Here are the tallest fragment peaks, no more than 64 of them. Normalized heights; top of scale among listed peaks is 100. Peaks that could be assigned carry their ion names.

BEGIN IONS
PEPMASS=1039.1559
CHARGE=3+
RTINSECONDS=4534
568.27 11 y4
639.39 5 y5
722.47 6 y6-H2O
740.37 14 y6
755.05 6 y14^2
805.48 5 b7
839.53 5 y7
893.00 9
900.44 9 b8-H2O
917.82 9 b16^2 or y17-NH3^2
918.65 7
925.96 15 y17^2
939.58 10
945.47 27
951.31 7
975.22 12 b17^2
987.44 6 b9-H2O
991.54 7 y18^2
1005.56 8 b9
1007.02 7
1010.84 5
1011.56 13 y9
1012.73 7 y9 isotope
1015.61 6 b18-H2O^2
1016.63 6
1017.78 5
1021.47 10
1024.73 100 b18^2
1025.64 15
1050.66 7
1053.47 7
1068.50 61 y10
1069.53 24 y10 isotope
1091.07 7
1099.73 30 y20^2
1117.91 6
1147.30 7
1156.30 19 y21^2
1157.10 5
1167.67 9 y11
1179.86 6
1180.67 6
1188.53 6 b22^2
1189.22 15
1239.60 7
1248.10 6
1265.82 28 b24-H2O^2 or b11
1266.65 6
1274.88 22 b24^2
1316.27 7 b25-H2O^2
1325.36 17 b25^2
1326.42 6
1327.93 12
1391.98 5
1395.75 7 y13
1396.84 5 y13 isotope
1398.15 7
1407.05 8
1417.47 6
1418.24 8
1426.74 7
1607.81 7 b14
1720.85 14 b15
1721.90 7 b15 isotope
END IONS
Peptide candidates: {"TYPESQVLSEMDNLLNNVGGDVTATYER": 0.99}
Modifications: none | Elemental formula: C132H207N35O50S | Mass error: +0.2 ppm | Matched intensity: 67% | Neutral mass: 3114.446 Da | Stretches of unproven order: T1-V7, D12-L14, G20-D21, Y26-R28

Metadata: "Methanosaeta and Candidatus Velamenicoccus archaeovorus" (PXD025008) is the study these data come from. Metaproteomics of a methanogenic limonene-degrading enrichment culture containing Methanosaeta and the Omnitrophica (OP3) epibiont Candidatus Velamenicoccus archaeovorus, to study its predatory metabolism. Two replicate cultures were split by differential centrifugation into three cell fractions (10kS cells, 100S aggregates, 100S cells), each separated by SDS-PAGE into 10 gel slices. Experimental condition: run type: fraction series; organism: Methanosaeta and Candidatus Velamenicoccus archaeovorus (enrichment culture); material: cells; medium: methanogenic medium with limonene as carbon source; fraction: gel slice 01. The proteins had been digested by trypsin. Instrument used: LTQ Orbitrap Velos. Fragmentation used: CID. Expect fragment mass errors of up to 0.5 m/z.